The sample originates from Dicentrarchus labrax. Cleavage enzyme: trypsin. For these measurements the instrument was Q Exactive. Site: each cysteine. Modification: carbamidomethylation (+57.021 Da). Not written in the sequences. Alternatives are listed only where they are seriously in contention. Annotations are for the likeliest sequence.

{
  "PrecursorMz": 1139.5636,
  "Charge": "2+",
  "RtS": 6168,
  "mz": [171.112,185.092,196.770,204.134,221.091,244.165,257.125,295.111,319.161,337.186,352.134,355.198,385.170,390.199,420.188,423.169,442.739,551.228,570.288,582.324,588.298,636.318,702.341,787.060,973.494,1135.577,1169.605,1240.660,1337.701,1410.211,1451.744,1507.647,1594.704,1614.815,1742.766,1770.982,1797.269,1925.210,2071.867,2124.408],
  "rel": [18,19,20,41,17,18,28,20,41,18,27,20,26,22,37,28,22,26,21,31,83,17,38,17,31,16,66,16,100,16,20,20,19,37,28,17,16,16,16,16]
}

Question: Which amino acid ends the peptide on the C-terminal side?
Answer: The residue is lysine (K).

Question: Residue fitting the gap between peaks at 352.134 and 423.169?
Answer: A gap of 71.035 fits alanine (A), residue mass 71.037.

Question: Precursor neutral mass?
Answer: M = (m/z − 1.00728) × 2 = 2277.113 Da.

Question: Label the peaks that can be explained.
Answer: 204.134: y2 | 221.091: int. YG | 257.125: int. GAQ | 295.111: b2 | 319.161: y3 | 352.134: b3 | 355.198: int. APVS | 385.170: int. PTAD | 390.199: y4 | 420.188: int. YGAQ | 423.169: b4 | 551.228: b5 | 570.288: y6-18 | 582.324: int. PVSALN | 588.298: y6 | 702.341: y7 | 973.494: y10 | 1169.605: y12 | 1240.660: y13 | 1337.701: y14 | 1451.744: y15 | 1614.815: y16

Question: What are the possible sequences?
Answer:
- MYGAQIYNPAPVSALNPTADGK, probability 0.99

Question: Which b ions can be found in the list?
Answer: b2, b3, b4 and b5.

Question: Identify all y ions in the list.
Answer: y2, y3, y4, y6, y7, y10, y12, y13, y14, y15 and y16.

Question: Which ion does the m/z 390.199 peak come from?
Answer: Identity of m/z 390.199: y4 - the last 4 residues (ADGK), charge 1+.

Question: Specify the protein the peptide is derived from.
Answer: Dimethylglycine dehydrogenase, mitochondrial (dmgdh, A0A8C4DC00), residues 213 to 234.